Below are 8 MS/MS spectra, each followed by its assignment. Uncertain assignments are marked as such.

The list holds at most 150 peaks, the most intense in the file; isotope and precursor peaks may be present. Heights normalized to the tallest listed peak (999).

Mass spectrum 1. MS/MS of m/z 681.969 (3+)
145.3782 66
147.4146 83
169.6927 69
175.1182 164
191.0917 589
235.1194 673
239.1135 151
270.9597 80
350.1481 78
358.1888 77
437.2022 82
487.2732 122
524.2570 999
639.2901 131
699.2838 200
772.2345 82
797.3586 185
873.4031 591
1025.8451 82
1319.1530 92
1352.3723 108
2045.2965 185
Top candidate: DPHTPHHPHDPHDPHDR
Conf.: good
Modified residues: none
Share of listed intensity explained: 67%
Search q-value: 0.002
Order taken from the database: D1-H3, P5-D10, P11-H12, P14-D16
Annotation: 175.1182 (y1), 235.1194 (int(PH)), 239.1135 (int(HT)), 350.1481 (b3), 437.2022 (y7 2+), 524.2570 (y4), 639.2901 (y5), 699.2838 (int(PHDPHD)), 797.3586 (y13 2+), 873.4031 (y7)

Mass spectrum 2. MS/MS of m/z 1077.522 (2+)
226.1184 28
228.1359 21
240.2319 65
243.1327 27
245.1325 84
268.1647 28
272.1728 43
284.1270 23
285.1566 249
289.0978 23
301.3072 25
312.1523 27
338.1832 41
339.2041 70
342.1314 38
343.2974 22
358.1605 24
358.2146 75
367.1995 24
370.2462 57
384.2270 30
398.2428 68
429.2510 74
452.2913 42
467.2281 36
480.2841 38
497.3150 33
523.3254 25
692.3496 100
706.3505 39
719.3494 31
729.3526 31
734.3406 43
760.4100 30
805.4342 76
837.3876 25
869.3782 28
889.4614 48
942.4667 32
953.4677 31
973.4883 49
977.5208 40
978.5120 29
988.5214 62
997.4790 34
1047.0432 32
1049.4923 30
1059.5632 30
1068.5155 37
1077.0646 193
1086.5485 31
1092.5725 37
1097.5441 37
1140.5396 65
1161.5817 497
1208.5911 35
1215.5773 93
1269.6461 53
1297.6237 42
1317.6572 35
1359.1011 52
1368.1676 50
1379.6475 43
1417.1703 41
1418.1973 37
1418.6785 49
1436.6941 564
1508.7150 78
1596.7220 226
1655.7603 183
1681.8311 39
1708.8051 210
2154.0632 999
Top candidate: no confident match

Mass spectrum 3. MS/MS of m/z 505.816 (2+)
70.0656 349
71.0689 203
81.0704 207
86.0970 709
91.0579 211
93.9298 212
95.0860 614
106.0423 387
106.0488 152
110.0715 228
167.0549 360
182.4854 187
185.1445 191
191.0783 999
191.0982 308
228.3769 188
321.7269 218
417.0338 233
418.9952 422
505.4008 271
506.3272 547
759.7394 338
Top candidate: no reliable match

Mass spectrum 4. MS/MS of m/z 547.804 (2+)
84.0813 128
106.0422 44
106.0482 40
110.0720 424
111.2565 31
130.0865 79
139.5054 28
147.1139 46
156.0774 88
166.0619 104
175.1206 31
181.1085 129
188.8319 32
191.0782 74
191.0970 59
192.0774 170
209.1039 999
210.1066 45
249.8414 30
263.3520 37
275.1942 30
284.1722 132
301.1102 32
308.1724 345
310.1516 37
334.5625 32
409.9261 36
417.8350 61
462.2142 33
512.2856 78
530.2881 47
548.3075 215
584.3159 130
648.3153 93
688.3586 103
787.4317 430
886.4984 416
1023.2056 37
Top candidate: unknown

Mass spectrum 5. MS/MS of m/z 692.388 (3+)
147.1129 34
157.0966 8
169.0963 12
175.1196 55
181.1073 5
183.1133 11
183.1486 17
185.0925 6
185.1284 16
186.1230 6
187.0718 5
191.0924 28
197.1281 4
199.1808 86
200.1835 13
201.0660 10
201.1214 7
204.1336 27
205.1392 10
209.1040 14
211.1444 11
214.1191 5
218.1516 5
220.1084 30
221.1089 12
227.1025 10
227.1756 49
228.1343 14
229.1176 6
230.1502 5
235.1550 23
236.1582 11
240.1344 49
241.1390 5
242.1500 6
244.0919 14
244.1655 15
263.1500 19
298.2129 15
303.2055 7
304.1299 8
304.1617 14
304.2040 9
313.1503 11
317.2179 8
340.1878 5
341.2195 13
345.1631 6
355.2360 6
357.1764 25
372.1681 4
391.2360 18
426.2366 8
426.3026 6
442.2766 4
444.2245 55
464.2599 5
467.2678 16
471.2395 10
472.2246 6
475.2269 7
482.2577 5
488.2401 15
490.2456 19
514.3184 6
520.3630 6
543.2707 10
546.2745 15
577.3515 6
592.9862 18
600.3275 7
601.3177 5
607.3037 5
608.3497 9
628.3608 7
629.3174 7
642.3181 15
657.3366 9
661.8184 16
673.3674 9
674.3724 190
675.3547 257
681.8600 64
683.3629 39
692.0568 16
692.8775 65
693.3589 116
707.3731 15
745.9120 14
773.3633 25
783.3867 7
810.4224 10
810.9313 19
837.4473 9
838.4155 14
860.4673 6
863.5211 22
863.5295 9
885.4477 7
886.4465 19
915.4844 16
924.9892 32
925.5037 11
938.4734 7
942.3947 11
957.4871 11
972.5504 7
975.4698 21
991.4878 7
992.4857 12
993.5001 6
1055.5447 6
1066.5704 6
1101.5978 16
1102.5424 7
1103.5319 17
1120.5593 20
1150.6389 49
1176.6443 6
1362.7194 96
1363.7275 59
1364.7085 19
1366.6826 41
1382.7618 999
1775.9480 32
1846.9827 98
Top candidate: unassigned

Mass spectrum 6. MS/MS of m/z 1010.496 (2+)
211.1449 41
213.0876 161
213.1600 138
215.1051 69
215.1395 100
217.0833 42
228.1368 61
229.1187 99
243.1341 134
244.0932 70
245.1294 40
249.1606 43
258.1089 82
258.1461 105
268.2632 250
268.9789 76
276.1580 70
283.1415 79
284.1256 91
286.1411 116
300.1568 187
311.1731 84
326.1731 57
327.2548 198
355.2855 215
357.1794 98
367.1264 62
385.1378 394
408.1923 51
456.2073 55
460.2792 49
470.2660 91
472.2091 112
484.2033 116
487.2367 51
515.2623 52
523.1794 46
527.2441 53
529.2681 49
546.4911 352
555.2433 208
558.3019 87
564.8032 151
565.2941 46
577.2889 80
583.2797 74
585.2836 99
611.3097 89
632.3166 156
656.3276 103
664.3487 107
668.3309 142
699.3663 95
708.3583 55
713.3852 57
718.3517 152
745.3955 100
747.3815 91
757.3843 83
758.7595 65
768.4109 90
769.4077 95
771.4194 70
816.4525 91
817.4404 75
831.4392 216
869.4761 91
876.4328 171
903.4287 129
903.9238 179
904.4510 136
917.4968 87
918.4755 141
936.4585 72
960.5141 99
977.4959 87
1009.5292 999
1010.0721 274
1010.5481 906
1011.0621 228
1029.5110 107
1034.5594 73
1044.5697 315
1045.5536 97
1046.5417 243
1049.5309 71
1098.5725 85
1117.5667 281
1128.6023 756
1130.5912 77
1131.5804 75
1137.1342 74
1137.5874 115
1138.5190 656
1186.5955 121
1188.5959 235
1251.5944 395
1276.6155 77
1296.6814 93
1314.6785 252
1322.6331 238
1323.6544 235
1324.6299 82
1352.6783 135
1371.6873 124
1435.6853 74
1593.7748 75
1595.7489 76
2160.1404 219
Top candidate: none found

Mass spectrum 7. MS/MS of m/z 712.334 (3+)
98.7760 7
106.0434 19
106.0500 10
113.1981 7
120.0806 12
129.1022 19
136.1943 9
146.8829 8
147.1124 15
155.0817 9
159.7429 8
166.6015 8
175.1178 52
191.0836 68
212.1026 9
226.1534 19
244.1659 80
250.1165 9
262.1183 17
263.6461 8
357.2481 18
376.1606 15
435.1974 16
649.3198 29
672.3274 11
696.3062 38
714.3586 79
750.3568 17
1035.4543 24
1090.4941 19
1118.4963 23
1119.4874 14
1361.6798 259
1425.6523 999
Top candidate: not identified

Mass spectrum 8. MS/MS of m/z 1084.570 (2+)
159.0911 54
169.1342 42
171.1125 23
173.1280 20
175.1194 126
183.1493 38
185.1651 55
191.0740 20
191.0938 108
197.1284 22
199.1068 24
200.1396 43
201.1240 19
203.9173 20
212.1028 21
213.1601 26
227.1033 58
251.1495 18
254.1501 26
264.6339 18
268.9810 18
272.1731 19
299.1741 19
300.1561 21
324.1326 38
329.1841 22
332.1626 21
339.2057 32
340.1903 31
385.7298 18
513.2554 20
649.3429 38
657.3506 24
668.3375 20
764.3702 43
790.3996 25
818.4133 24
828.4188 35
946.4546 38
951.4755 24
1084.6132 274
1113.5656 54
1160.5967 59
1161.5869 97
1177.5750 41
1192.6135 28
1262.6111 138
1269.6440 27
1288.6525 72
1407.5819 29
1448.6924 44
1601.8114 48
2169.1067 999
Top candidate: unknown

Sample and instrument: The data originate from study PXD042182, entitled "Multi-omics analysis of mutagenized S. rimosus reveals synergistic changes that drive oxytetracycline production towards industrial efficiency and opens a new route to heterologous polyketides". The material is from Streptomyces rimosus subsp. rimosus. Protein digestion was performed with trypsin. The instrument used was Q Exactive HF. The peak lists were processed by MaxQuant, which moves fragments of known charge to their 1+ m/z.